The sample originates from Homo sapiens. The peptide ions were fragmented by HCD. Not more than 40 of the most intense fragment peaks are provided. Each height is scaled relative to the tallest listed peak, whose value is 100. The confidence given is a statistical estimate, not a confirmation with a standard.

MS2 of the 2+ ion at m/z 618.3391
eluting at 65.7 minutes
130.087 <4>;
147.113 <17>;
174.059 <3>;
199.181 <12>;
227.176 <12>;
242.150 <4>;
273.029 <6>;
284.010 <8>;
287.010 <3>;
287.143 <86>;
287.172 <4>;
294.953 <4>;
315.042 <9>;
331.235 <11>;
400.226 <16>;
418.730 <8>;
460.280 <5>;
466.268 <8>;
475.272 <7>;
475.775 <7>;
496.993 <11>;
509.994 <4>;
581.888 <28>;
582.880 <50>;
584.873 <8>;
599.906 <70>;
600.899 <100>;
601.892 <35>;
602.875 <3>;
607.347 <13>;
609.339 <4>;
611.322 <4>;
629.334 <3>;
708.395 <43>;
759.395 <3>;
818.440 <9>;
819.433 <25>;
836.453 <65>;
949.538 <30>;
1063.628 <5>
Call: [+42.0106]-MLLQTFEAIK
Confidence: 99%
Also possible: -
Theoretical neutral mass: 1234.6631 Da | Matched intensity: 53% | Protein match: Coiled-coil domain-containing protein 172 (CCDC172, P0C7W6) | Protein's organism: Homo sapiens | Precursor neutral mass: 1234.664 Da | Stretches of unproven order: A8-I9
Peak labels: 287.143 -> b(2), 836.453 -> y(7), 708.395 -> y(6), 949.538 -> y(8), 819.433 -> y(7)-NH3, 147.113 -> y(1), 400.226 -> b(3), 607.347 -> y(5), 227.176 -> int. LL, 199.181 -> int. LL-CO, 331.235 -> y(3), 818.440 -> y(7)-H2O, 466.268 -> y(8)-H2O++, 418.730 -> y(7)++, 475.775 -> y(8)++ M+1, 475.272 -> y(8)++, 460.280 -> y(4), 242.150 -> int. LQ, 130.087 -> y(1)-NH3, 611.322 -> b(5)-H2O, 609.339 -> parent-H2O++, 629.334 -> b(5), 174.059 -> b(1)